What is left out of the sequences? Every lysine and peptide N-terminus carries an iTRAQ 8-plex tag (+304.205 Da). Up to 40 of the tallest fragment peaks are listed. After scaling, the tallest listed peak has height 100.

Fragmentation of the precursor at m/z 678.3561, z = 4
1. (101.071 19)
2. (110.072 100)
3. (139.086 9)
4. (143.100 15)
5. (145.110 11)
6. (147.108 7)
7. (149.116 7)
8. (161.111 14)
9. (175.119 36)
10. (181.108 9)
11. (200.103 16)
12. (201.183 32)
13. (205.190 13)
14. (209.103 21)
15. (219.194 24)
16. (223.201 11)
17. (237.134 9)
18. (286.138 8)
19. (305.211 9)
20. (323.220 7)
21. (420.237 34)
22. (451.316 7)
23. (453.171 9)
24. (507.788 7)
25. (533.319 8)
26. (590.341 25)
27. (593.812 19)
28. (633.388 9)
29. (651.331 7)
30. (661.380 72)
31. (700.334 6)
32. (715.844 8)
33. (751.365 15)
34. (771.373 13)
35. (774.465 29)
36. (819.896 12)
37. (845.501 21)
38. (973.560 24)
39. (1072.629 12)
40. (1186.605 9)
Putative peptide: DLGAIAQVHAEN[+0.9840]GDIIAEEQRR
How sure: confident, 99%
Other contenders: none close
Modified residues: deamidation on N12
Elemental formula: C107[13C]7H188N35[15N]O40
Calculated mass: 2709.3989 Da
Share of listed intensity explained: 78%
Protein match: Dihydropyrimidinase-related protein 2 (A0A3Q1EW07)
Protein's organism: Acanthochromis polyacanthus
Precursor neutral mass: 2709.395 Da
Fragment assignments:
101.07,Imm-Q
110.07,Imm-H
175.12,y1
181.11,internal HA-CO
200.10,internal AQ
209.10,internal HA
237.13,internal VH
286.14,internal GDI
305.21,whole tag
420.24,b1
453.17,internal HAEN[+0.9840]
507.79,y8(2+)
533.32,b2
590.34,b3
593.81,y10(2+)
633.39,a4
651.33,y11(2+)
661.38,b4
700.33,y5-NH3
715.84,y12(2+)
751.37,y13(2+)
771.37,y6-NH3
774.47,b5
819.90,y14(2+)
845.50,b6
973.56,b7
1072.63,b8
1186.61,y10

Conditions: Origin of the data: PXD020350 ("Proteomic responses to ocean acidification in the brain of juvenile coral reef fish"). Organism of origin: Acanthochromis polyacanthus. Sample conditions: material: whole brain; time: juvenile, 5 weeks old; extract: protein, tryptic peptides, SCX fractionated; mixed channels: control and elevated CO2 (short-term, long-term, inter-generational) for sensitive and tolerant parental phenotypes. Peptides were produced with trypsin as the protease. MS/MS acquired on Q Exactive HF.